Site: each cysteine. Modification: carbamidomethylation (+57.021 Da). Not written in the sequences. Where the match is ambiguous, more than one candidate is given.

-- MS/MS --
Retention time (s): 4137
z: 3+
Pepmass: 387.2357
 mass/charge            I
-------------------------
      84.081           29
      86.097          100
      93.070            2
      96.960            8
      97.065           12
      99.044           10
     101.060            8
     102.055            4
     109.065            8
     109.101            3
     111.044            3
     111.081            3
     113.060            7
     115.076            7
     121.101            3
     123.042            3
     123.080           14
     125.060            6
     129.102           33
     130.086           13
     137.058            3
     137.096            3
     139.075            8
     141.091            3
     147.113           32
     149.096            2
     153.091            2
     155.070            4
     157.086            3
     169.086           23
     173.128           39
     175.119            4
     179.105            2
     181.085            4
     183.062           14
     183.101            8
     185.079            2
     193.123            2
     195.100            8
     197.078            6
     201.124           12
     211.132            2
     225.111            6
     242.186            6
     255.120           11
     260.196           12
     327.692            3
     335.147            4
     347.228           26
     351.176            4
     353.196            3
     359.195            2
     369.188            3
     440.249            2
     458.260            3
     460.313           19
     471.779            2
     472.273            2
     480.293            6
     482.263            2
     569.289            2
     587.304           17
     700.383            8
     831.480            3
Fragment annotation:
* 147.113 = y1 +K
* 260.196 = y2 +L
* 347.228 = y3 +S
* 460.313 = y4 +L
* 831.480 = y7 +EEL
* 480.293 = y8(2+) +K
* 201.124 = b2 +SL
* 458.260 = b4 +KE
* 587.304 = b5 +E
* 700.383 = b6 +L
* 129.102 = y1-18
* 130.086 = y1-17
* 242.186 = y2-18
* 471.779 = y8-17(2+)
* 440.249 = b4-18
* 569.289 = b5-18
* 173.128 = a2
* 84.081 = Imm-K-17
* 86.097 = Imm-L/I
* 102.055 = Imm-E
ID: SLKEELLSLK (prob. 0.99)
Mods: none
Molecular formula: C52H94N12O17
Monoisotopic mass: 1158.6860 Da
Precursor error: -0.6 ppm
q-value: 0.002
Observed mass: 1158.685 Da
Termini: one end was not made by the enzyme

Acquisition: organism=Homo sapiens. The protease used was trypsin. Instrument: Q Exactive (fragmentation by HCD).